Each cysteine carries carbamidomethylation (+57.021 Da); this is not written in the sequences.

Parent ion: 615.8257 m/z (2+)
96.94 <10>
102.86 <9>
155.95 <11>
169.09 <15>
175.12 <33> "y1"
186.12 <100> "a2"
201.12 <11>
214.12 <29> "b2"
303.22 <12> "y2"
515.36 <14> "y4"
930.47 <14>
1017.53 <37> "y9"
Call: NVSGNEDLVKR, 90%
Monoisotopic mass: 1229.6364 Da
Cleavages seen: 4 of 10
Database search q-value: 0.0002
Source protein: Peptidoglycan-N-acetylglucosamine deacetylase (pgdA, Q8DP63)
Location: 305-315
Species: Streptococcus pneumoniae

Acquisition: The sample was sourced from Streptococcus pneumoniae TIGR4. Purified 70S ribosomes were lysed in LDS buffer with nuclease. 20 µg of protein was run partway into a 10% Bis-Tris gel and Coomassie stained. Each lane was cut into three slices and digested with trypsin. LC-MS/MS on a Q Exactive HF. The sample: strain: TIGR4; material: purified 70S ribosome; extract: in-gel trypsin digest, three gel slices. Protease: trypsin. Acquired on Q Exactive HF.